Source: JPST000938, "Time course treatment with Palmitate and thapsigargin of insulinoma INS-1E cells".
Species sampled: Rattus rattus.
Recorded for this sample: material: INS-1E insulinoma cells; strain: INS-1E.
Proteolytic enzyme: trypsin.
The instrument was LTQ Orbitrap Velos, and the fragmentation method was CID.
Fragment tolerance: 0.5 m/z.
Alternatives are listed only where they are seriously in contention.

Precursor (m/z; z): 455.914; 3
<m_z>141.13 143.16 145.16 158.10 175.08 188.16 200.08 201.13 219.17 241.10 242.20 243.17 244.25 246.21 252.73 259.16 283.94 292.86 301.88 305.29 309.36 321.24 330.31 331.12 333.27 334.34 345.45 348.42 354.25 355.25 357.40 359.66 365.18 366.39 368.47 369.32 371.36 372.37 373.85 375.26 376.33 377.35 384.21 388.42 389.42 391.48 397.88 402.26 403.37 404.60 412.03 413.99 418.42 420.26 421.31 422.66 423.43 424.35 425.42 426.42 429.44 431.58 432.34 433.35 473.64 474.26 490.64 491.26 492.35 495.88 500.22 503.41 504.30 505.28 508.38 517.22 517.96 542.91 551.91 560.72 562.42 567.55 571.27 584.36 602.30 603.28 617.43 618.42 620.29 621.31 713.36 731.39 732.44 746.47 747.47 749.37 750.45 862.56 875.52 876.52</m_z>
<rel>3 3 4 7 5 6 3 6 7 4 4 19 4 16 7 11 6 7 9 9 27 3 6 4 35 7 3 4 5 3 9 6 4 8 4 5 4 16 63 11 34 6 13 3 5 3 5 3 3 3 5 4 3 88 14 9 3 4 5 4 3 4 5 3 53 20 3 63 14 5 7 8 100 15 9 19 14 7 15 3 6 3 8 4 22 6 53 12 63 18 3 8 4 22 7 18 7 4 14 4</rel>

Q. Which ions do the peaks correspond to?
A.
175.08 → y1
246.21 → y2
301.88 → y6-H2O++
309.36 → b3++
333.27 → y3
373.85 → b4++
375.26 → y7++
376.33 → b1
377.35 → b1 iso1
402.26 → y4-H2O
420.26 → y4
421.31 → y4 iso1
473.64 → b6++
491.26 → y5
492.35 → y5 iso1
504.30 → b2
505.28 → b2 iso1
508.38 → b7-H2O++
517.22 → b7++
551.91 → b8-H2O++
602.30 → y6-H2O
617.43 → b3
618.42 → b3 iso1
620.29 → y6
621.31 → y6 iso1
746.47 → b4
747.47 → b4 iso1
749.37 → y7
750.45 → y7 iso1
875.52 → b5
876.52 → b5 iso1

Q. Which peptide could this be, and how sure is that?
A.
#1 [iTRAQ8plex]-AQLEEASSAR - 0.99